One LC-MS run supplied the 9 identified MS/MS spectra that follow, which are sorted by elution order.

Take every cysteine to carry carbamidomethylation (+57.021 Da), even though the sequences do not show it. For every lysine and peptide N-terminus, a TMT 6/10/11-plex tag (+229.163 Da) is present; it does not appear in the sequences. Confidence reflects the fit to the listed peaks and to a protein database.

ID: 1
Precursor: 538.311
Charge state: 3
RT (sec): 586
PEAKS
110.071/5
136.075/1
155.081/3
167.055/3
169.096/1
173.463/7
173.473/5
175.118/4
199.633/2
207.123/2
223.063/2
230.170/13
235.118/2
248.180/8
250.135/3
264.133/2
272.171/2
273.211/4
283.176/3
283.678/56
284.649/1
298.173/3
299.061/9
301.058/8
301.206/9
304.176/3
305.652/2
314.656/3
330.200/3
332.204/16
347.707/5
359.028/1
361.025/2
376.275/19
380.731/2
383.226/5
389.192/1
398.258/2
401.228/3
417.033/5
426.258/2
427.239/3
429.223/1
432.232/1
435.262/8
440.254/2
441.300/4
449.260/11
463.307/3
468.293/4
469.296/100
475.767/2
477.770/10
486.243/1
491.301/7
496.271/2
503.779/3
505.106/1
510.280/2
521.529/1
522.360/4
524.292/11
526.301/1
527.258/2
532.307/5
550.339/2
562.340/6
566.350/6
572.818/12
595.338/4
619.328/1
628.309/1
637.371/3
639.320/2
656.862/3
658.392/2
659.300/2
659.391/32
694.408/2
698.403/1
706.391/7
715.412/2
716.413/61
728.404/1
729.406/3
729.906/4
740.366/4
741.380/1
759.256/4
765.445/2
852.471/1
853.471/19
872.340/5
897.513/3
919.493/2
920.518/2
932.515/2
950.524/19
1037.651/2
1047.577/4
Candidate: APAPPPHGPADK
Certainty: 99%
Could also be: nothing close
Explained peaks: {"376.275": "y1", "491.301": "y2", "562.340": "y3", "659.391": "y4", "330.200": "y4++", "716.413": "y5", "853.471": "y6", "427.239": "y6++", "950.524": "y7", "475.767": "y7++", "1047.577": "y8", "524.292": "y8++", "572.818": "y9++", "656.862": "y11++", "301.206": "b1", "398.258": "b2", "469.296": "b3", "566.350": "b4", "897.513": "b7", "449.260": "b7++", "477.770": "b8++", "526.301": "b9++", "619.328": "b11++", "698.403": "y5-H2O", "932.515": "y7-H2O", "440.254": "b7-H2O++", "273.211": "a1", "441.300": "a3", "532.307": "parent-H2O+++", "155.081": "int. GP", "169.096": "int. PA", "207.123": "int. PH-CO", "235.118": "int. PH", "389.192": "int. PPHG", "429.223": "int. PPPH", "486.243": "int. PPPHG", "110.071": "imm(H)", "230.170": "cleaved tag"}

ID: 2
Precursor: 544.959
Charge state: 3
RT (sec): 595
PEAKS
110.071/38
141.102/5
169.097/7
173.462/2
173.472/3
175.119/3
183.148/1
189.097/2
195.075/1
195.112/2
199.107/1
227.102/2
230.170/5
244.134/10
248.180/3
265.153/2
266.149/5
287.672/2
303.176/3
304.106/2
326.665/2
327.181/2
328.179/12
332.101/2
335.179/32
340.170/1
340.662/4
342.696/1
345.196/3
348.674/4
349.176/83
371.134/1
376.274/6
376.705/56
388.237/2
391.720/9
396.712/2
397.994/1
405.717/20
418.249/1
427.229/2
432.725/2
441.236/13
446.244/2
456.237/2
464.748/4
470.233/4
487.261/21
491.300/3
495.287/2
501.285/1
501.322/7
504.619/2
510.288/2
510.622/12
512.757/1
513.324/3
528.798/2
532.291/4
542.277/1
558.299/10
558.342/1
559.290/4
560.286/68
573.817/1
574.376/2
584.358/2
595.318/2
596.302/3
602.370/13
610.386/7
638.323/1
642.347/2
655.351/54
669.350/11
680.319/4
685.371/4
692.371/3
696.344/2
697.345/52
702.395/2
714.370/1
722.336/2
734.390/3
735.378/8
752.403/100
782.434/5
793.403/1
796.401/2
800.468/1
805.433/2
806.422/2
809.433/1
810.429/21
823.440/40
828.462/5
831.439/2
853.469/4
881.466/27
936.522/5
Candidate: DTNHLAPPAPASGR
Certainty: 99%
Could also be: nothing close
Explained peaks: {"175.119": "y1", "487.261": "y5", "244.134": "y5++", "558.299": "y6", "655.351": "y7", "328.179": "y7++", "752.403": "y8", "376.705": "y8++", "823.440": "y9", "936.522": "y10", "345.196": "b1", "446.244": "b2", "560.286": "b3", "697.345": "b4", "349.176": "b4++", "810.429": "b5", "405.717": "b5++", "881.466": "b6", "441.236": "b6++", "470.233": "y5-NH3", "638.323": "y7-NH3", "734.390": "y8-H2O", "735.378": "y8-NH3", "805.433": "y9-H2O", "542.277": "b3-H2O", "680.319": "b4-NH3", "340.170": "b4-H2O++", "340.662": "b4-NH3++", "793.403": "b5-NH3", "396.712": "b5-H2O++", "432.725": "b6-NH3++", "418.249": "a2", "532.291": "a3", "669.350": "a4", "782.434": "a5", "853.469": "a6", "141.102": "int. AP-CO", "169.097": "int. AP", "195.112": "int. PP", "266.149": "int. APP", "110.071": "imm(H)", "230.170": "cleaved tag"}

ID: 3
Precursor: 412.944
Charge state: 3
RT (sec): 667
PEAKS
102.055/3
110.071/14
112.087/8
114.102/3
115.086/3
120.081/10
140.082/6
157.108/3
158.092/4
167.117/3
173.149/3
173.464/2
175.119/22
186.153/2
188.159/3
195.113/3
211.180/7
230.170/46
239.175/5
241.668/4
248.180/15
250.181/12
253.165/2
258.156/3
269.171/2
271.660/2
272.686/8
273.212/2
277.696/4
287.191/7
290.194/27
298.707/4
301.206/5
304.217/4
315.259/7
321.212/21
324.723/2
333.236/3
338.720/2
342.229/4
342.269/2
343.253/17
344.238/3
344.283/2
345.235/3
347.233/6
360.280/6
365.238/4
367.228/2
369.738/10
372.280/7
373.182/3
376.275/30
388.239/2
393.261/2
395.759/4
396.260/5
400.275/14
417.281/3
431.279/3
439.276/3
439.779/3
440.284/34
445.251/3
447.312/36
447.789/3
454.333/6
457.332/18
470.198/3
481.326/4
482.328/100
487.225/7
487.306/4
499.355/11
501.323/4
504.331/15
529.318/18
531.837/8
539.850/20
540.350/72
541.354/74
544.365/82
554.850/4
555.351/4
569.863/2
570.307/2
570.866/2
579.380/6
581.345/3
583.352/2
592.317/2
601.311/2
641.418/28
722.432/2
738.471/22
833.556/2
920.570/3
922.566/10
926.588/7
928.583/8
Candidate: IRPPPAK
Certainty: 99%
Could also be: nothing close
Explained peaks: {"376.275": "y1", "447.312": "y2", "544.365": "y3", "272.686": "y3++", "641.418": "y4", "321.212": "y4++", "738.471": "y5", "369.738": "y5++", "447.789": "y6++", "343.253": "b1", "499.355": "b2", "250.181": "b2++", "298.707": "b3++", "347.233": "b4++", "395.759": "b5++", "431.279": "b6++", "439.276": "y6-NH3++", "482.328": "b2-NH3", "241.668": "b2-NH3++", "579.380": "b3-NH3", "290.194": "b3-NH3++", "338.720": "b4-NH3++", "315.259": "a1", "167.117": "int. PP-CO", "195.113": "int. PP", "112.087": "imm(R-NH3)", "230.170": "cleaved tag", "439.779": "y6-NH3++ M+1"}

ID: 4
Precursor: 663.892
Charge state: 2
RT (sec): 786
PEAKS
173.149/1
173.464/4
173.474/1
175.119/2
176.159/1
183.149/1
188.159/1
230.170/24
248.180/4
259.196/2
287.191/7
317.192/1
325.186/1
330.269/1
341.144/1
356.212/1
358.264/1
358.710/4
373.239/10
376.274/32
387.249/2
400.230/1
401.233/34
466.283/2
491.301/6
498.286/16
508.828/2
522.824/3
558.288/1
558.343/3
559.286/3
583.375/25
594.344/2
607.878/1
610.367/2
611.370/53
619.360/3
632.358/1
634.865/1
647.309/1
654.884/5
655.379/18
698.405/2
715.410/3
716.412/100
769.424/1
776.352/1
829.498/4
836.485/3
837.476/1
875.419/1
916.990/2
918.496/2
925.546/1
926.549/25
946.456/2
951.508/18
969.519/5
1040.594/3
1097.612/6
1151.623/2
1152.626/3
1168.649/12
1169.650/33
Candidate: GNPIPQDK
Certainty: 99%
Could also be: nothing close
Explained peaks: {"376.274": "y1", "491.301": "y2", "619.360": "y3", "716.412": "y4", "358.710": "y4++", "829.498": "y5", "926.549": "y6", "1040.594": "y7", "287.191": "b1", "401.233": "b2", "498.286": "b3", "611.370": "b4", "836.485": "b6", "951.508": "b7", "358.264": "y1-H2O", "698.405": "y4-H2O", "594.344": "b4-NH3", "259.196": "a1", "373.239": "a2", "583.375": "a4", "654.884": "parent-H2O++", "655.379": "parent-NH3++", "325.186": "int. NPI", "341.144": "int. PQD", "230.170": "cleaved tag"}

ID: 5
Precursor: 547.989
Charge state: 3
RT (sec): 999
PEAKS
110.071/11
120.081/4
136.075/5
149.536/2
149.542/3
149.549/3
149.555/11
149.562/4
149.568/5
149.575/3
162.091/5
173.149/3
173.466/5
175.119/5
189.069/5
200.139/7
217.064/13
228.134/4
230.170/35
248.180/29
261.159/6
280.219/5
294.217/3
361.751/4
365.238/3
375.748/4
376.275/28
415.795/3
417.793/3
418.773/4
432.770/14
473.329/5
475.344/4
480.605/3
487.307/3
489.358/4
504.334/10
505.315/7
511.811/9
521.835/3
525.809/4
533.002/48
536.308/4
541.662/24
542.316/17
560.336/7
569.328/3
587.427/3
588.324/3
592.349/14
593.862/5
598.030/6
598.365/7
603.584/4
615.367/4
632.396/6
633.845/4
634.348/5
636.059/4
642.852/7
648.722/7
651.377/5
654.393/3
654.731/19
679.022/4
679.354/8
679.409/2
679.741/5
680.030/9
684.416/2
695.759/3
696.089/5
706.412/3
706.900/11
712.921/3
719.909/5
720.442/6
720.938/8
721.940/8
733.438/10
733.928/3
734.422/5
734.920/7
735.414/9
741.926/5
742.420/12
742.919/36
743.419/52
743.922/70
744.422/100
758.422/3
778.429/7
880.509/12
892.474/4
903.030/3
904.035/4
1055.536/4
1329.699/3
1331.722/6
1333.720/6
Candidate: KYNWSEK
Certainty: 90%
Could also be: nothing close
Explained peaks: {"376.275": "y1", "505.315": "y2", "592.349": "y3", "778.429": "y4", "892.474": "y5", "1055.536": "y6", "587.427": "b1", "294.217": "b1++", "375.748": "b2++", "432.770": "b3++", "525.809": "b4++", "569.328": "b5++", "633.845": "b6++", "487.307": "y2-H2O", "542.316": "parent-NH3+++", "136.075": "imm(Y)", "230.170": "cleaved tag", "634.348": "b6++ M+1"}

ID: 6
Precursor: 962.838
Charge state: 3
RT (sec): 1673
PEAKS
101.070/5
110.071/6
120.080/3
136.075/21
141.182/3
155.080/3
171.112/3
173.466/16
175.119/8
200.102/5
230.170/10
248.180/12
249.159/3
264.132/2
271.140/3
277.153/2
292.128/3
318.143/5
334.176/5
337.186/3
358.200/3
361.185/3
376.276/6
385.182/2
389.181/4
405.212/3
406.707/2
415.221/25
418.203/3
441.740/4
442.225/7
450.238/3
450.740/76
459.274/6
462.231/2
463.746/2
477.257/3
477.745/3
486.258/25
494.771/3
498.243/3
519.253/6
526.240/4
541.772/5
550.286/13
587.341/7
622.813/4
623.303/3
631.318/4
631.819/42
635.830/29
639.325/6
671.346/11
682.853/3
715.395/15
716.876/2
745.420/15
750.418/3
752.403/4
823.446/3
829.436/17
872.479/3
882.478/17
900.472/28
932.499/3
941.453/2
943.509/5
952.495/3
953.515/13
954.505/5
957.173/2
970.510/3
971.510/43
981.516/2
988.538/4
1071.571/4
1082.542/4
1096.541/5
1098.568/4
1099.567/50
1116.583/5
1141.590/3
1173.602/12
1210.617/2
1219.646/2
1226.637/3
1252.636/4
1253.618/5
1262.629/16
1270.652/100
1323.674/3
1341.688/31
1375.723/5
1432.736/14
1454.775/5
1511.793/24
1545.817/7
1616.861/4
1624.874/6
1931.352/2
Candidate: TQQQNAAQYLGIAPGYAHLLTGADR
Certainty: 99%
Could also be: nothing close
Explained peaks: {"175.119": "y1", "361.185": "y3", "418.203": "y4", "519.253": "y5", "745.420": "y7", "882.478": "y8", "441.740": "y8++", "953.515": "y9", "477.257": "y9++", "1116.583": "y10", "1173.602": "y11", "1270.652": "y12", "635.830": "y12++", "1341.688": "y13", "671.346": "y13++", "1454.775": "y14", "1511.793": "y15", "1624.874": "y16", "459.274": "b2", "587.341": "b3", "715.395": "b4", "829.436": "b5", "900.472": "b6", "971.510": "b7", "1099.567": "b8", "1262.629": "b9", "1375.723": "b10", "1432.736": "b11", "1545.817": "b12", "1616.861": "b13", "1098.568": "y10-H2O", "1252.636": "y12-H2O", "1253.618": "y12-NH3", "1323.674": "y13-H2O", "1141.590": "y22-H2O++", "1082.542": "b8-NH3", "1226.637": "b21-NH3++", "872.479": "a6", "943.509": "a7", "1071.571": "a8", "957.173": "parent-NH3+++", "155.080": "int. PG", "171.112": "int. LG", "200.102": "int. AQ", "249.159": "int. YL-CO", "264.132": "int. QY-CO", "271.140": "int. AAQ", "277.153": "int. YL", "292.128": "int. QY", "318.143": "int. PGY", "334.176": "int. YLG", "385.182": "int. QQQ", "389.181": "int. APGY", "405.212": "int. QYL", "462.231": "int. QYLG", "526.240": "int. PGYAH", "639.325": "int. PGYAHL", "101.070": "imm(Q)", "110.071": "imm(H)", "136.075": "imm(Y)", "230.170": "cleaved tag"}

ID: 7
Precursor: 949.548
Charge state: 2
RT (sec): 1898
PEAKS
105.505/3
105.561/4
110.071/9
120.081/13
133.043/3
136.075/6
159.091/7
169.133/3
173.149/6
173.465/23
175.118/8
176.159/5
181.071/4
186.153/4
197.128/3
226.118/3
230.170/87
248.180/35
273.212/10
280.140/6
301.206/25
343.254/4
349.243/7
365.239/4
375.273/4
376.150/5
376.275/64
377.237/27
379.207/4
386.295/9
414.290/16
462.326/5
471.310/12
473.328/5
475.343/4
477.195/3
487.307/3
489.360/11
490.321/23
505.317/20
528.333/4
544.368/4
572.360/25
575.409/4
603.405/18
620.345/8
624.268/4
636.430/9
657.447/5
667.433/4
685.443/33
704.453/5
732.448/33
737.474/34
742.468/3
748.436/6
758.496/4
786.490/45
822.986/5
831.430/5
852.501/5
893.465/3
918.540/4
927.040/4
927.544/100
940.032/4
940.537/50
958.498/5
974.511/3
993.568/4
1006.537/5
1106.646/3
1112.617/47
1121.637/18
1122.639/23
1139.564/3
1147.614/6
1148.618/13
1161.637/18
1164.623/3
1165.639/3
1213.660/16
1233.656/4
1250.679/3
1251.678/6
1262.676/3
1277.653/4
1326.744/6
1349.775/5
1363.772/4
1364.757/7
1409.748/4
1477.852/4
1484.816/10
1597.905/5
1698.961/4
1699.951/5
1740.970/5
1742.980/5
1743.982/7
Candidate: ALGTLTPYDTFIK
Certainty: 90%
Could also be: nothing close
Explained peaks: {"376.275": "y1", "489.360": "y2", "636.430": "y3", "737.474": "y4", "852.501": "y5", "1112.617": "y7", "1213.660": "y8", "1326.744": "y9", "1484.816": "y11", "1597.905": "y12", "301.206": "b1", "414.290": "b2", "471.310": "b3", "572.360": "b4", "685.443": "b5", "786.490": "b6", "1161.637": "b9", "1262.676": "b10", "1409.748": "b11", "667.433": "b5-H2O", "273.212": "a1", "386.295": "a2", "544.368": "a4", "657.447": "a5", "758.496": "a6", "376.150": "int. PYD", "477.195": "int. TPYD", "624.268": "int. PYDTF", "120.081": "imm(F)", "136.075": "imm(Y)", "230.170": "cleaved tag"}

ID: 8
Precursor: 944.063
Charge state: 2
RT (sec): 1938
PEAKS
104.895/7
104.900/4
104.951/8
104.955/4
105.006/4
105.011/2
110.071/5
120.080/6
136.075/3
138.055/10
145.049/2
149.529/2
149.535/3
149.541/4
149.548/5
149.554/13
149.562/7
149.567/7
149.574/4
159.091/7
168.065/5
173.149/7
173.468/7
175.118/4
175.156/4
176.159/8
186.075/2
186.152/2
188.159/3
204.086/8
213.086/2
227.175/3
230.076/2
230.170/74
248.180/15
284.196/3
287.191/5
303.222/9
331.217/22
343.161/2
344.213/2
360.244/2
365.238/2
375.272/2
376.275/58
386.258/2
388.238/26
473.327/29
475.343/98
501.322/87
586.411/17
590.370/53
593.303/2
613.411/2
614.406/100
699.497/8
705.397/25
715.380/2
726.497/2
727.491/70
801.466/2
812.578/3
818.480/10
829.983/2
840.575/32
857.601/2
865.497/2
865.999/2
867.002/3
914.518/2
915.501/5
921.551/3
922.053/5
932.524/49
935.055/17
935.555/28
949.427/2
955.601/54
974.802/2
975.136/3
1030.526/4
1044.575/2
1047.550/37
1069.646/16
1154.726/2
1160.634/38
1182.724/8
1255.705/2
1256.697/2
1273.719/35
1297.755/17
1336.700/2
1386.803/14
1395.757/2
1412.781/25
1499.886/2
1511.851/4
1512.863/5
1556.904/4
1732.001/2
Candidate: TGLIIIDNIDDVK
Certainty: 99%
Could also be: nothing close
Explained peaks: {"376.275": "y1", "475.343": "y2", "590.370": "y3", "705.397": "y4", "818.480": "y5", "932.524": "y6", "1047.550": "y7", "1160.634": "y8", "1273.719": "y9", "1386.803": "y10", "1499.886": "y11", "1556.904": "y12", "331.217": "b1", "388.238": "b2", "501.322": "b3", "614.406": "b4", "727.491": "b5", "840.575": "b6", "955.601": "b7", "1069.646": "b8", "1182.724": "b9", "1297.755": "b10", "1412.781": "b11", "1511.851": "b12", "914.518": "y6-H2O", "915.501": "y6-NH3", "1030.526": "y7-NH3", "1255.705": "y9-H2O", "1256.697": "y9-NH3", "1395.757": "b11-NH3", "303.222": "a1", "360.244": "a2", "473.327": "a3", "586.411": "a4", "699.497": "a5", "812.578": "a6", "1154.726": "a9", "935.055": "parent-H2O++", "935.555": "parent-NH3++", "227.175": "int. LI", "230.076": "int. DN", "284.196": "int. GLI", "343.161": "int. IDN", "230.170": "cleaved tag", "1512.863": "b12 M+1"}

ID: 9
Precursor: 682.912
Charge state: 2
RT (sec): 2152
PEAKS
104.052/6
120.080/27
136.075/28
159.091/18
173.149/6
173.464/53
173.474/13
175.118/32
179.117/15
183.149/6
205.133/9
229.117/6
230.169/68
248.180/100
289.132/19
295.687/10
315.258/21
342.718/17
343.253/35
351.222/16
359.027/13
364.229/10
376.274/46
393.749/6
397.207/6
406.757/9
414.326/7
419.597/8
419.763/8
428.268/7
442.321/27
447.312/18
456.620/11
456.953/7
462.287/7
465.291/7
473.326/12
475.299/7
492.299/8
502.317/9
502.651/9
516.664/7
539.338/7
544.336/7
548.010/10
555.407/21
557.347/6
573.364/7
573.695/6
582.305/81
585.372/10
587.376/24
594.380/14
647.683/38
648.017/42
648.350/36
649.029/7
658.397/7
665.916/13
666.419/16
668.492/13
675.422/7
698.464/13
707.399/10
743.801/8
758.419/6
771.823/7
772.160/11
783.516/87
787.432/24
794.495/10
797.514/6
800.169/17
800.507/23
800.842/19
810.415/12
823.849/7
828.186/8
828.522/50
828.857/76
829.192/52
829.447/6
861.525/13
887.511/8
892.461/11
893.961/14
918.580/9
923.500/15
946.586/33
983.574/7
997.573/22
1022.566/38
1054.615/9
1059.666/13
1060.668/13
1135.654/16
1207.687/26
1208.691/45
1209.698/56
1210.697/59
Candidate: LVILDYIMR
Certainty: 99%
Could also be: nothing close
Explained peaks: {"175.118": "y1", "582.305": "y4", "810.415": "y6", "923.500": "y7", "1022.566": "y8", "343.253": "b1", "442.321": "b2", "555.407": "b3", "668.492": "b4", "783.516": "b5", "946.586": "b6", "1059.666": "b7", "289.132": "y2-NH3", "315.258": "a1", "414.326": "a2", "918.580": "a6", "104.052": "imm(M)", "136.075": "imm(Y)", "230.169": "cleaved tag", "1060.668": "b7 M+1"}

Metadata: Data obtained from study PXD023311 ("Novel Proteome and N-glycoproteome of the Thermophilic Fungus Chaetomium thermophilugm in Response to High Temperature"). Biological source: Thermochaetoides thermophila. Enzyme: trypsin. Data were collected with HCD fragmentation on Q Exactive Plus.